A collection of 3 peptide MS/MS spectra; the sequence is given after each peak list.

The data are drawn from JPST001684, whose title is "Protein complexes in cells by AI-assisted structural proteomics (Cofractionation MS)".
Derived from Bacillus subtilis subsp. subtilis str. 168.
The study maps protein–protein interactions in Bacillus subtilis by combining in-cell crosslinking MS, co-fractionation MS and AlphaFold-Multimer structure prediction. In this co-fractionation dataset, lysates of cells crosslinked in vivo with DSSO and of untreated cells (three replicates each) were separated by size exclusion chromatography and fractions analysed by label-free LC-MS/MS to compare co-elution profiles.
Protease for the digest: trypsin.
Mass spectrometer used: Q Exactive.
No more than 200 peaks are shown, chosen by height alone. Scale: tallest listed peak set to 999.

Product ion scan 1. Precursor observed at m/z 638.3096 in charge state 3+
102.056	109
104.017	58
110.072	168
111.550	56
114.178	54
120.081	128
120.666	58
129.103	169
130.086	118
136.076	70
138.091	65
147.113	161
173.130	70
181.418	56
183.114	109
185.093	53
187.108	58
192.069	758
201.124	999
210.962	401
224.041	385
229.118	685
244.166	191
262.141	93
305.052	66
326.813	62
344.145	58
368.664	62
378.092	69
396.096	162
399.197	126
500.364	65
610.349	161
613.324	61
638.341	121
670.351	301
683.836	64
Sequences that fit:
  VEVDIEETDNVGTLHDK - 0.90
Calculated mass: 1911.9062 Da
Bond coverage: 6 of 16
Measured neutral mass: 1911.907 Da
Residues whose order the peaks leave open: V1-E2, V3-V11, T13-L14
Labelled peaks: [(102.056, "imm. E"), (110.072, "imm. H"), (129.103, "y1-H2O"), (130.086, "y1-NH3"), (147.113, "y1"), (201.124, "a2"), (229.118, "b2"), (262.141, "y2"), (344.145, "int(EVD)"), (399.197, "y3"), (613.324, "y5"), (670.351, "y6")]

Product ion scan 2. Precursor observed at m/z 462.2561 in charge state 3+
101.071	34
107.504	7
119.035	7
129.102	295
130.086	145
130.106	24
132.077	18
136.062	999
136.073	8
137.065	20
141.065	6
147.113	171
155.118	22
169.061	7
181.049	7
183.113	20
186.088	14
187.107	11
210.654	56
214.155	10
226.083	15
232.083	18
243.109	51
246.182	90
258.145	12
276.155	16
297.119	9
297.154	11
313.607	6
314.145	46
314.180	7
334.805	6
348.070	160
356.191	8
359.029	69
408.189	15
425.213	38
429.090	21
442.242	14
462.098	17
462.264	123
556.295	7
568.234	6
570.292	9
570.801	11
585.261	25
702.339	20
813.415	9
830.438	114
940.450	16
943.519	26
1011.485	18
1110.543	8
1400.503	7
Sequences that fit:
  KANQLPDRSEVK - 0.90
Calculated mass: 1383.7470 Da
Bond coverage: 5 of 11
Measured neutral mass: 1383.746 Da
Residues whose order the peaks leave open: K1-N3, P6-E10
Labelled peaks: [(101.071, "imm. Q"), (129.102, "y1-H2O"), (130.086, "y1-NH3"), (130.106, "y1-H2O+i"), (147.113, "y1"), (183.113, "b2-NH3"), (246.182, "y2"), (297.154, "b3-NH3"), (314.145, "int(ANQ)"), (314.180, "b3"), (356.191, "int(NQL)"), (425.213, "b4-NH3"), (442.242, "b4"), (570.292, "b10²⁺"), (585.261, "int(PDRSE)"), (813.415, "y7-NH3"), (830.438, "y7"), (943.519, "y8")]

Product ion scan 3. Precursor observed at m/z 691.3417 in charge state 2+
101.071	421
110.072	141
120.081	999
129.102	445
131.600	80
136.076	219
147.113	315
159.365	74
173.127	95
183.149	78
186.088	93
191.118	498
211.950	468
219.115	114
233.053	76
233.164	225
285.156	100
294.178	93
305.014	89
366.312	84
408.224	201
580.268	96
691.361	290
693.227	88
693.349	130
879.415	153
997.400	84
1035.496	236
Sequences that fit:
  AFQGVADLGDNFK - 0.99
Calculated mass: 1380.6674 Da
Bond coverage: 8 of 12
Measured neutral mass: 1380.669 Da
Residues whose order the peaks leave open: A1-F2, G4-V5, A6-D7, G9-D10
Labelled peaks: [(101.071, "imm. Q"), (120.081, "imm. F"), (129.102, "y1-H2O"), (147.113, "y1"), (191.118, "a2"), (219.115, "b2"), (285.156, "int(QGV)"), (294.178, "y2"), (408.224, "y3"), (580.268, "y5"), (693.349, "y6"), (879.415, "y8"), (1035.496, "y10")]